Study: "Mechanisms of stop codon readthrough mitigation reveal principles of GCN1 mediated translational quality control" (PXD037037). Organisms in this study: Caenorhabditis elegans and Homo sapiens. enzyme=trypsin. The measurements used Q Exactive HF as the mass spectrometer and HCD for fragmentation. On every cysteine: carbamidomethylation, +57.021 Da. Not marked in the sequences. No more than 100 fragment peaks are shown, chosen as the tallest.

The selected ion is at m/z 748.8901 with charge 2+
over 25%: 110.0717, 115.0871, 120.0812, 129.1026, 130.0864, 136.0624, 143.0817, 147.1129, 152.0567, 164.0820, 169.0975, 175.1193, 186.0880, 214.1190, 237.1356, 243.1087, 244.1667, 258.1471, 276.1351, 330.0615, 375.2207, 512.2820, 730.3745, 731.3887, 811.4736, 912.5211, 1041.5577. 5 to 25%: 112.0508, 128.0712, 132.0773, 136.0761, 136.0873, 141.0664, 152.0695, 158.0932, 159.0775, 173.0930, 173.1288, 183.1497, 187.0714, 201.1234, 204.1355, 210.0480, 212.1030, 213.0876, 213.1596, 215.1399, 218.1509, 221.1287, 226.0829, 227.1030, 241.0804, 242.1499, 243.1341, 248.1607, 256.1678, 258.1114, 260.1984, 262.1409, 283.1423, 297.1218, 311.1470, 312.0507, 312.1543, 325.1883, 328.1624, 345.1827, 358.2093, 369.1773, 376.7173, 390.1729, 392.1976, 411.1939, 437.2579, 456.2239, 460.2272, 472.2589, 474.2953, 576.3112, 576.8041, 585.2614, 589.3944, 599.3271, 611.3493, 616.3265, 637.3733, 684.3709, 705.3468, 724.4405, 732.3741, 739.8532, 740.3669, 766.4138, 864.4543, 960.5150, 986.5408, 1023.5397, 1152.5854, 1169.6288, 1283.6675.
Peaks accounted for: y(1) +K = 147.1129; y(3) +VE = 375.2207; y(4) +H = 512.2820; y(5) +V = 611.3493; y(6) +L = 724.4405; y(7) +S = 811.4736; y(8) +T = 912.5211; y(9) +E = 1041.5577; y(10) +Q = 1169.6288; y(11) +N = 1283.6675; b(2) +AA = 143.0817; b(3) +A = 214.1190; b(4) +N = 328.1624; b(5) +Q = 456.2239; b(6) +E = 585.2614; y(1)-H2O = 129.1026; y(1)-NH3 = 130.0864; y(2)-H2O = 258.1471; y(9)-H2O = 1023.5397; y(10)-NH3 = 1152.5854; y(10)-H2O++ = 576.3112; y(10)-NH3++ = 576.8041; a(2) = 115.0871; parent-NH3++ = 740.3669; Imm-H = 110.0717
Candidates, best first: {"AAANQETSLVHVEK": "very high"}
Modified residues: none
Theoretical neutral mass: 1495.7631 Da
Error: +1.7 ppm
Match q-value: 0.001
Protein match: Evolutionarily conserved signaling intermediate in Toll pathway, mitochondrial (CELE_Y17G9B.5, Q9N580)
Protein positions: 19-32
Specificity: one end was not made by the enzyme